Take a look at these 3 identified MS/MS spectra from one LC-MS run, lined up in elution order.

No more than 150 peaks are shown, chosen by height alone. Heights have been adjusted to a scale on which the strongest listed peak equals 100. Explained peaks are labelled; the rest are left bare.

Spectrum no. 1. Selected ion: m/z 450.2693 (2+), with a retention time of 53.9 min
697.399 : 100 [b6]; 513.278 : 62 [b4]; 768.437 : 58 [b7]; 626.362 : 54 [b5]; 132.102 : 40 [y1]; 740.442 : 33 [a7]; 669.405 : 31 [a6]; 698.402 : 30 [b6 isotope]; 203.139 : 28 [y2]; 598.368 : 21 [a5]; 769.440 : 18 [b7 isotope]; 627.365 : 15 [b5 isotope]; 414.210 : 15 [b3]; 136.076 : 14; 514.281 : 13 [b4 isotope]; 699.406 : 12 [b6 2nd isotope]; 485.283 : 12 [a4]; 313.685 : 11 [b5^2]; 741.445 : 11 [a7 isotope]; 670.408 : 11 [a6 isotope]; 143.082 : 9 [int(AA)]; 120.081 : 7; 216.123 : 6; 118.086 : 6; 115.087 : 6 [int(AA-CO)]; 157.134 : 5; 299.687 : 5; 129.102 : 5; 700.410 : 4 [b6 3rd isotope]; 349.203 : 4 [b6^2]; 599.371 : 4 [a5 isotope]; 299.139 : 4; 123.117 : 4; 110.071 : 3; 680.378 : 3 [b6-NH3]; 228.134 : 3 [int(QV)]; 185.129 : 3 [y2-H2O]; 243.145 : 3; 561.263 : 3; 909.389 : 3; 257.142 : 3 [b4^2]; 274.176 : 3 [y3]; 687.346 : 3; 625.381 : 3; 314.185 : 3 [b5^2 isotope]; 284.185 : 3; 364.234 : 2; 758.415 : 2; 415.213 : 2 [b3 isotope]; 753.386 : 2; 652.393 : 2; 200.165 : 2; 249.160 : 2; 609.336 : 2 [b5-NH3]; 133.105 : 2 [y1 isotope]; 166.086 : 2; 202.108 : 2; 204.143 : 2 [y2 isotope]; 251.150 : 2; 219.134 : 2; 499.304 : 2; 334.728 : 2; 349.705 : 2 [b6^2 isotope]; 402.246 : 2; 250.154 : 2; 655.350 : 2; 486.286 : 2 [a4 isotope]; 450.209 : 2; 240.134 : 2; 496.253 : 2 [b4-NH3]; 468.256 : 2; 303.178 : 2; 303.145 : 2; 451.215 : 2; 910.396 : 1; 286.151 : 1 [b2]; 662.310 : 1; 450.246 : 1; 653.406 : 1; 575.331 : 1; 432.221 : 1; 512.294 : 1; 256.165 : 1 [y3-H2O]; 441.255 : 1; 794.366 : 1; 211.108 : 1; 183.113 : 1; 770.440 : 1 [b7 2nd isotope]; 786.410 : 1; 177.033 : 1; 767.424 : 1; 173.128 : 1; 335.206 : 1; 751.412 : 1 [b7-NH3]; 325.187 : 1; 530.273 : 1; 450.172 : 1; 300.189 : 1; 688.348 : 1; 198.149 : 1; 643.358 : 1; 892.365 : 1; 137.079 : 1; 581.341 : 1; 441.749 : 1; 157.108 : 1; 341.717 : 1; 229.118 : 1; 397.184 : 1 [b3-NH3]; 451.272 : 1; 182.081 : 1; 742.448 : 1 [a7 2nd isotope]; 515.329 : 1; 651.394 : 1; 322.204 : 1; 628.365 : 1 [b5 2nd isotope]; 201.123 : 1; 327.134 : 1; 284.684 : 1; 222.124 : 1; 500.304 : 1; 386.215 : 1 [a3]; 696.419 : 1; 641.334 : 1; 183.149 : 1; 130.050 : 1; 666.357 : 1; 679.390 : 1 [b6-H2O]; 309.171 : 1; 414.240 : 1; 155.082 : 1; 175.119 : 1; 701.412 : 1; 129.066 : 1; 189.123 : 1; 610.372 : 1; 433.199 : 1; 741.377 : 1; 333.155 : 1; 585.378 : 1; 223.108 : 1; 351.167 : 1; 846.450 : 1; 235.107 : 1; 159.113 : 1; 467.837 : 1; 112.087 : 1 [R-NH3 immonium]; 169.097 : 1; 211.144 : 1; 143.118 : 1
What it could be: {"REQVIAAL": 0.98}
Modifications: none; Calculated mass: 898.5236 Da; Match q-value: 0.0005; Order taken from the database: R1-E2

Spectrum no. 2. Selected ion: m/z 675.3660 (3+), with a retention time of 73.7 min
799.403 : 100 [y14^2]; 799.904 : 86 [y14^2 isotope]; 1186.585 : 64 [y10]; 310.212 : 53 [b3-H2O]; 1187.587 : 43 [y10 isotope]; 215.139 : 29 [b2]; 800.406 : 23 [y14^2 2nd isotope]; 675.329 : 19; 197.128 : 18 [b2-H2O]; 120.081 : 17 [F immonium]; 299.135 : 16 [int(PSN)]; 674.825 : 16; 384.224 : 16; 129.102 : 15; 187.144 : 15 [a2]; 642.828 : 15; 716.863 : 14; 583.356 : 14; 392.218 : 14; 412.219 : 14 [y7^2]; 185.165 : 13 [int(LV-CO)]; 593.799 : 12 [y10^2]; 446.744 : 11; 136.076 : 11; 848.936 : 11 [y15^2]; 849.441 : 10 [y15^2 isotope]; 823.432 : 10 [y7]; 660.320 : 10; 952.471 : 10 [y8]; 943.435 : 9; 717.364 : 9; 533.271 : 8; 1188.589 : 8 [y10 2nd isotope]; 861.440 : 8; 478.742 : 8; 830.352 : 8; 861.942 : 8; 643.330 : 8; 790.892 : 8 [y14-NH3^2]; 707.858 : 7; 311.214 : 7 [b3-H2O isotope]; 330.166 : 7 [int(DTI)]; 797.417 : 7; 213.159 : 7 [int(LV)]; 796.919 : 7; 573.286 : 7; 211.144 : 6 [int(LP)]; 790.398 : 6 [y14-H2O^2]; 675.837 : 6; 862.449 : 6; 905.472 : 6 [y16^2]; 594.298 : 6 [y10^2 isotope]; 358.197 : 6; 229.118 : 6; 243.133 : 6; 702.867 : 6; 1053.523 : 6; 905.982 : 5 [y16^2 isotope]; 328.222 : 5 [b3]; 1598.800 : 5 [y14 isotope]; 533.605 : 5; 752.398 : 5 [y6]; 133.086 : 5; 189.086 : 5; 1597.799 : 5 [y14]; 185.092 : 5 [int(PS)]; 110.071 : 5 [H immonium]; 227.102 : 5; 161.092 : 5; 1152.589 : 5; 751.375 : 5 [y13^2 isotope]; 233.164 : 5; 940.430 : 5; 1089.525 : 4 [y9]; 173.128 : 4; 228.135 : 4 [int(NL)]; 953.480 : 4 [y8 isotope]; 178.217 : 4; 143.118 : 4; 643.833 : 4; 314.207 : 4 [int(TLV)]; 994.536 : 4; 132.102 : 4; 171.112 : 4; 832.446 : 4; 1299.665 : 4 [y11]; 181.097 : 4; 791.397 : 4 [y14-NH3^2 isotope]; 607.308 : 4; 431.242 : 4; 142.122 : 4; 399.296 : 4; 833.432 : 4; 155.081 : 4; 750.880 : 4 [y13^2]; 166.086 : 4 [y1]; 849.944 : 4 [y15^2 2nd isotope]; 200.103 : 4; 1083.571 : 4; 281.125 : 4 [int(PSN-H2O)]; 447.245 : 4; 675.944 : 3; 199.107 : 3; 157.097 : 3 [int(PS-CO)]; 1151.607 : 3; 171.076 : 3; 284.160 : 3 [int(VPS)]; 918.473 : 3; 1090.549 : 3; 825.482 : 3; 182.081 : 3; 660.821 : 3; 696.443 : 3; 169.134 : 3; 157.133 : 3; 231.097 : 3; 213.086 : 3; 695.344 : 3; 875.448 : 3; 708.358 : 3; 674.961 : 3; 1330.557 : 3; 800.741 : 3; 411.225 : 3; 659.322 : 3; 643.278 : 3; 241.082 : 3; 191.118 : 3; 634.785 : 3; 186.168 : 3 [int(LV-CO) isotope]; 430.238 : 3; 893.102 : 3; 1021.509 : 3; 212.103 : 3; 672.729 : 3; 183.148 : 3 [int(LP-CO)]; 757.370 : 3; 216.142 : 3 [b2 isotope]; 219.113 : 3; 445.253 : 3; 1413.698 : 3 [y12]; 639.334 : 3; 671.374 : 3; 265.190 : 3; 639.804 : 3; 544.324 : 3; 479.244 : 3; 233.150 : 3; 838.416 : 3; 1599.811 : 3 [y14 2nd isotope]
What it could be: {"ITLVPSNLPHEATRDTIF": 0.99}
Modifications: none; Calculated mass: 2023.0738 Da; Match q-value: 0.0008; Order taken from the database: I1-T2, T13-I17

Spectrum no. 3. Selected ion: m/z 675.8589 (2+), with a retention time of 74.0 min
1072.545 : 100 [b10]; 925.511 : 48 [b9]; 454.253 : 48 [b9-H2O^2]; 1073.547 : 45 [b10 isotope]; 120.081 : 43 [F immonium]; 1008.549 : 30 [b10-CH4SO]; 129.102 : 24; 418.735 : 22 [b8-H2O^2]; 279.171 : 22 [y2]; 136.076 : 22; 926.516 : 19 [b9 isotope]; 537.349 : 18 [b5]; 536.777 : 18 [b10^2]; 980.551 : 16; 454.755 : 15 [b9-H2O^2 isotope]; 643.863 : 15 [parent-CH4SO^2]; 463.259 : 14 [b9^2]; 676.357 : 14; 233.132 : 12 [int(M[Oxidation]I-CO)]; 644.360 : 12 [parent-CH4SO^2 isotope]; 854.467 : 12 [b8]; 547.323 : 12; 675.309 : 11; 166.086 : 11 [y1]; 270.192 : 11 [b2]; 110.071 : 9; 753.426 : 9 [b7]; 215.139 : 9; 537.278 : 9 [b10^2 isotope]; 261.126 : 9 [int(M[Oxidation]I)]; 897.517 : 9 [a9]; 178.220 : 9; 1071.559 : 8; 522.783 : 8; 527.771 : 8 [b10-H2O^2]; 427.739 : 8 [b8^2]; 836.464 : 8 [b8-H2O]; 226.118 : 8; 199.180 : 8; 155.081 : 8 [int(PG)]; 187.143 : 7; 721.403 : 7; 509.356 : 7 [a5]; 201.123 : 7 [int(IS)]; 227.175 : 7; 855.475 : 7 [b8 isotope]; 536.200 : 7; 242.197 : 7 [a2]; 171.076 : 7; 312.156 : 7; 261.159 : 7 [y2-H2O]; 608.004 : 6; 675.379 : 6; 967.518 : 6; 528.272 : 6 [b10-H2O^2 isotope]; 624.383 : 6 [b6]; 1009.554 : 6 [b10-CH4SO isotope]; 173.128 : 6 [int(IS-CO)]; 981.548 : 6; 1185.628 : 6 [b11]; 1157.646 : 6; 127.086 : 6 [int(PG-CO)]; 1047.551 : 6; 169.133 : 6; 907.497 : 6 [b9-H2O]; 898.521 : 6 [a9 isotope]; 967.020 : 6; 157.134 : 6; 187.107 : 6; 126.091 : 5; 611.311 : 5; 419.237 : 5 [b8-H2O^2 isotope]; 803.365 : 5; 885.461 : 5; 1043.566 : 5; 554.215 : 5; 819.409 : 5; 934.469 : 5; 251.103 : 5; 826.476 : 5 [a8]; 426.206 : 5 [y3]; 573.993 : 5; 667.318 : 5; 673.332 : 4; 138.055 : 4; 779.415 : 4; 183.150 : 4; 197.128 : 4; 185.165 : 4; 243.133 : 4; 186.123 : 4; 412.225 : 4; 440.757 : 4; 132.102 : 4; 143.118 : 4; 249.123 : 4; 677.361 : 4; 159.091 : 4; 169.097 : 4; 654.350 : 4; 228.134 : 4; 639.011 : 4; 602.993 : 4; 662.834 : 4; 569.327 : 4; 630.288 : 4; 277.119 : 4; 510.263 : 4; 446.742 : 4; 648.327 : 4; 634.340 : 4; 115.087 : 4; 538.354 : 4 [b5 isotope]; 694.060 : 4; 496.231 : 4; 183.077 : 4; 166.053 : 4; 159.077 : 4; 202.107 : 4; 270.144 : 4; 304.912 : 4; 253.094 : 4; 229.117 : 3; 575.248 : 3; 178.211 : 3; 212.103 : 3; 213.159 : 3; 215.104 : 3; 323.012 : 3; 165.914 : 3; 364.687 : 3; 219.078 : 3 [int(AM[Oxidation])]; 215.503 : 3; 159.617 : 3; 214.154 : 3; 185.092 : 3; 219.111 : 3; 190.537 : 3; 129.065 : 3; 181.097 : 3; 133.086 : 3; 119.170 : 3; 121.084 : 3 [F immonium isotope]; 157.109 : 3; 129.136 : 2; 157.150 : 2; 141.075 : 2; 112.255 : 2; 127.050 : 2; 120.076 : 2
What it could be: {"RLPGISETAM[Oxidation]IF": 0.99}
Modifications: oxidation on M10; Calculated mass: 1349.7013 Da; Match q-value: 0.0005; Order taken from the database: R1-L2, P3-I5

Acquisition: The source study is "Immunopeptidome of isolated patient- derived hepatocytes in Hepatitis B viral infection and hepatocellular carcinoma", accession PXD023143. The biological source of the sample is Homo sapiens. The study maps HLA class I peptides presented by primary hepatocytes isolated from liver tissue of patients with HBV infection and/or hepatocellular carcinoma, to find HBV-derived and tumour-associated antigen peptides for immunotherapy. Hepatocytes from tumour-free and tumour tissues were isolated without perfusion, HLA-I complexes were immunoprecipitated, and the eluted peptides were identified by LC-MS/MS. The sample: extract: HLA-I bound peptides (immunoprecipitation). No protease was used to prepare these peptides. Acquired on Orbitrap Fusion Lumos with HCD.